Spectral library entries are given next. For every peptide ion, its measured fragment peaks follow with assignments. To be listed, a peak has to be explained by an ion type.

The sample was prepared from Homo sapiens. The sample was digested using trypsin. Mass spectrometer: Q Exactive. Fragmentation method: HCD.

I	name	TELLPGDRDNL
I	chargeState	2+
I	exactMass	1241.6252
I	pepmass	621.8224
(86.0970,40) [immonium L/I]
(102.0553,6) [immonium E]
(112.0871,3) [immonium R-NH3]
(127.0867,3) [internal-PG-CO]
(132.1018,3) [y(1)]
(155.0811,3) [internal-PG]
(203.1023,24) [a(2)]
(213.0867,3) [b(2)-H2O]
(231.0972,100) [b(2)]
(344.1810,33) [b(3)]
(393.6890,7) [y(7)++]
(517.2720,7) [y(4)]
(541.2394,4) [internal-PGDRD]
(689.3226,5) [y(6)]
(769.3462,4) [y(7)-NH3]
(786.3759,67) [y(7)]
(899.4548,6) [y(8)]
(1012.5448,5) [y(9)]
Probability correct: 99%

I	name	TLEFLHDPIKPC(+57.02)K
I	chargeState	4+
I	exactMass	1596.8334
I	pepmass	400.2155
(120.0808,26) [immonium F]
(129.1021,47) [y(1)-H2O]
(130.0859,8) [y(1)-NH3]
(147.1126,10) [y(1)]
(183.1492,16) [internal-PI-CO]
(187.1438,100) [a(2)]
(197.1286,5) [b(2)-H2O]
(211.1438,8) [internal-PI]
(213.0871,4) [internal-DP]
(215.1387,20) [b(2)]
(223.1549,2) [internal-LH-CO]
(226.1548,4) [internal-KP]
(230.0940,8) [internal-PC(+57.02)-CO]
(243.1331,7) [internal-LE]
(249.1230,14) [internal-EF-CO]
(251.1499,13) [internal-LH]
(253.0926,39) [internal-HD]
(258.0902,21) [internal-PC(+57.02)]
(277.1192,2) [internal-EF]
(289.1324,2) [y(2)-H2O]
(307.1428,18) [y(2)]
(339.2385,4) [internal-PIK]
(366.1761,13) [internal-LHD]
(371.7164,10) [y(6)++]
(386.1850,6) [y(3)-H2O]
(398.2178,5) [internal-FLH]
(404.1952,58) [y(3)]
(497.7605,5) [y(8)++]
(513.2435,6) [internal-FLHD]
(514.2768,4) [y(4)-H2O]
(532.2914,16) [y(4)]
(645.3789,4) [y(5)]
(742.4306,18) [y(6)]
(857.4558,6) [y(7)]
Probability correct: 99%

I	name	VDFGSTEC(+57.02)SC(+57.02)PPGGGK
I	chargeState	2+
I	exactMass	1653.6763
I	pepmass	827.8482
(120.0809,45) [immonium F]
(129.1022,8) [y(1)-H2O]
(133.0430,8) [immonium C(cam)]
(147.1126,5) [y(1)]
(187.1076,7) [a(2)]
(204.1341,4) [y(2)]
(215.1023,12) [b(2)]
(261.1555,5) [y(3)]
(318.1765,8) [y(4)]
(320.1233,5) [internal-DFG]
(415.2294,27) [y(5)]
(512.2822,100) [y(6)]
(672.3168,9) [y(7)]
(759.3485,9) [y(8)]
(919.3766,12) [y(9)]
(1048.4192,7) [y(10)]
(1149.4641,6) [y(11)]
Probability correct: 99%